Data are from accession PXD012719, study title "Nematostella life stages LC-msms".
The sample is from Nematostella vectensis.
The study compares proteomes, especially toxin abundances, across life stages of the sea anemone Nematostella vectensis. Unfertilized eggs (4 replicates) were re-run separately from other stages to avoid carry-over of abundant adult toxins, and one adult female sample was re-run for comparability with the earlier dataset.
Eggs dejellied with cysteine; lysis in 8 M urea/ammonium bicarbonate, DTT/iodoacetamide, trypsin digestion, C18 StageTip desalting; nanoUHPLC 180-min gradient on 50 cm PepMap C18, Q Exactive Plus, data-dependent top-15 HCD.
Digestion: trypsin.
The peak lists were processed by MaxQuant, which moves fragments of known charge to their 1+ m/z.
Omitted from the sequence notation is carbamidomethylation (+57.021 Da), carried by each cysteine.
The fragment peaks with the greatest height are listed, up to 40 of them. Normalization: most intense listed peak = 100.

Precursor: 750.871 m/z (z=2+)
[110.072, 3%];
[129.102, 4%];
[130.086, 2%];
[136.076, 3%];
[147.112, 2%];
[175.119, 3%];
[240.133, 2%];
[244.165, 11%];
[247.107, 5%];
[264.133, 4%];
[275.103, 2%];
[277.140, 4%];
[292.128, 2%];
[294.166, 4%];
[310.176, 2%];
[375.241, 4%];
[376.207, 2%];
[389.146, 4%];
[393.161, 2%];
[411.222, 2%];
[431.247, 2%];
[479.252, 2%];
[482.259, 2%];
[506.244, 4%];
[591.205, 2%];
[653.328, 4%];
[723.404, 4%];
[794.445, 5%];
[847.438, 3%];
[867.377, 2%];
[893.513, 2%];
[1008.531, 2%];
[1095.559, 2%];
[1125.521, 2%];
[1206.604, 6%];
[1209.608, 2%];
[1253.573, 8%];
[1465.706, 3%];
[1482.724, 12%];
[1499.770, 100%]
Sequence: QYNSDVALQATYK (very strong, 99%)
Chemical formula: C66H101N17O23 | Calculated monoisotopic mass: 1499.7256 Da | Matched intensity: 20% | Bonds covered: 10 of 12 | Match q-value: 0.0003 | Organism: Nematostella vectensis | Measured neutral mass: 1499.727 Da | Order not fixed by the main ion series: Q1-Y2, L8-Q9
Identified fragments: {"y1": 147.112, "y2": 310.176, "y3": 411.222, "y4": 482.259, "y6": 723.404, "y7": 794.445, "y8": 893.513, "y9": 1008.531, "y10": 1095.559, "y11": 1209.608, "b2": 292.128, "y1-H2O": 129.102, "y1-NH3": 130.086, "b2-NH3": 275.103, "b3-NH3": 389.146, "b5-NH3": 591.205, "a2": 264.133, "imm Y": 136.076}